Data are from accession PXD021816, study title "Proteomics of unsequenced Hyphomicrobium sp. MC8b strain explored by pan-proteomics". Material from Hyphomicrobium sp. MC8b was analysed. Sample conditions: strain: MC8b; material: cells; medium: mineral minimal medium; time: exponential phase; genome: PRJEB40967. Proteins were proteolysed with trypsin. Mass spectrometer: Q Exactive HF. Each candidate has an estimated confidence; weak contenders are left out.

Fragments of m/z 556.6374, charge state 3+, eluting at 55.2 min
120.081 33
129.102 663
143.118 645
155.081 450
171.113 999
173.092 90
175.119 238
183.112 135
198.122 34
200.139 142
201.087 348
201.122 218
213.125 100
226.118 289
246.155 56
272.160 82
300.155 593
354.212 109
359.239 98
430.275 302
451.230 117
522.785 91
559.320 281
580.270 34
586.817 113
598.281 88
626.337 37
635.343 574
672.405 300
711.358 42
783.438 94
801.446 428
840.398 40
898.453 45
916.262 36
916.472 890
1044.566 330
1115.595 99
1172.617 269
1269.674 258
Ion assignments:
  175.119 y1
  246.155 y2
  359.239 y3
  430.275 y4
  559.320 y5
  672.405 y6
  801.446 y7
  916.472 y8
  1044.566 y9
  522.785 y9++
  1115.595 y10
  1172.617 y11
  586.817 y11++
  1269.674 y12
  635.343 y12++
  171.113 b2
  300.155 b3
  783.438 y7-H2O
  898.453 y8-H2O
  626.337 y12-H2O++
  143.118 a2
  272.160 a3
  155.081 PG internal
  173.092 AE-CO internal
  200.139 AK internal
  201.087 AE internal
  226.118 PGA internal
  354.212 PGAK internal
  598.281 PGAKDE internal
Possible sequences:
1. VAEVPGAKDELEALAR (confidence 99%)
Mods: none | Chemical formula: C72H122N20O25 | Precursor error: +0.8 ppm | Matched intensity: 85% | Backbone bonds with an ion: 14 of 15 | Precursor neutral mass: 1666.890 Da